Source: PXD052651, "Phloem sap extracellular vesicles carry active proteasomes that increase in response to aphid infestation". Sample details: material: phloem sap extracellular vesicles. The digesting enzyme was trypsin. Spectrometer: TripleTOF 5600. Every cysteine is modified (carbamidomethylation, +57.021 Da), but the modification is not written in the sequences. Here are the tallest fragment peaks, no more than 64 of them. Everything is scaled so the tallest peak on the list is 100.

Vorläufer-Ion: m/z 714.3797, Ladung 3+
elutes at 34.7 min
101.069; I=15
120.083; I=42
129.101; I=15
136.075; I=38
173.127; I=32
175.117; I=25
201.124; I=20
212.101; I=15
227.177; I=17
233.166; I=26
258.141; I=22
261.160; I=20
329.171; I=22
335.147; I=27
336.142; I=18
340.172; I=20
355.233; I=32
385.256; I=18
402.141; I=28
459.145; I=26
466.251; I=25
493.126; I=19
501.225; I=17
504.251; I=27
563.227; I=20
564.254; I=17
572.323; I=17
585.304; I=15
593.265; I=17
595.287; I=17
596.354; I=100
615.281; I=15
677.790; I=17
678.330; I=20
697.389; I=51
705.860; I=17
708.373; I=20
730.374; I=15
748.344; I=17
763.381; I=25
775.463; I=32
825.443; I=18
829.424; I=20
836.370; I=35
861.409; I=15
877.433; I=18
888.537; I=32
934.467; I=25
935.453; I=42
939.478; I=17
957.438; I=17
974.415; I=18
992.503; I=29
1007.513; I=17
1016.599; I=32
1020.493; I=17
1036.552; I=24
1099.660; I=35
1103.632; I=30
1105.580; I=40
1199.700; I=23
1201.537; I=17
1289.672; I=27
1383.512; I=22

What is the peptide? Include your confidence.
* IFFANHVYLPNQTPNPLR (confident)

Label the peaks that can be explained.
120.083 (F immonium); 136.075 (Y immonium); 175.117 (y(1)); 233.166 (a(2)); 261.160 (b(2)); 385.256 (y(3)); 596.354 (y(5)); 697.389 (y(6)); 708.373 (parent-H2O+++); 730.374 (b(6)); 825.443 (y(7)); 829.424 (b(7)); 992.503 (b(8)); 1036.552 (y(9)); 1105.580 (b(9))

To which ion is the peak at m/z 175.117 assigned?
m/z 175.117 corresponds to y(1), i.e. the last residue (R), charge 1+.